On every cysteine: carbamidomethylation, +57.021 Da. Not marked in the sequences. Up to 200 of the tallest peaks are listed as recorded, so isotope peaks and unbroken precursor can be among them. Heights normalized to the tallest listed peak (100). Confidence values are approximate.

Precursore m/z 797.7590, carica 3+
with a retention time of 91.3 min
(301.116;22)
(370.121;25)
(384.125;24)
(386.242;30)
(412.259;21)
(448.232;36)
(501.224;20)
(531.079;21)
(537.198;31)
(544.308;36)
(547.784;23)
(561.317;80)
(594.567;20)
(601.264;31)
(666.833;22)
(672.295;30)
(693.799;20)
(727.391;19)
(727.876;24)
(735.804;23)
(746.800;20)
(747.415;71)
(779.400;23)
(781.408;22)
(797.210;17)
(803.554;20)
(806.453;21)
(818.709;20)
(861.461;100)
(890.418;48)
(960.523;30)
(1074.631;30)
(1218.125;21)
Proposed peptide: LYEGLADQLTDIVVNSVLCIR (confidence 90%)
PTMs: only the fixed ones | Error: +1.5 ppm | Share of listed intensity explained: 39% | Bond coverage: 6 of 20 | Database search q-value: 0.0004 | Observed mass: 2390.255 Da | Order taken from the database: L1-Q8, L9-V13, S16-V17, C19-R21
Peak labels: 861.461 (y7), 561.317 (y4), 747.415 (y6), 890.418 (b8), 448.232 (y3), 960.523 (y8), 806.453 (y14-H2O 2+)

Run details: The sample analysed here came from Arabidopsis thaliana. Digest: trypsin. Acquired on maXis.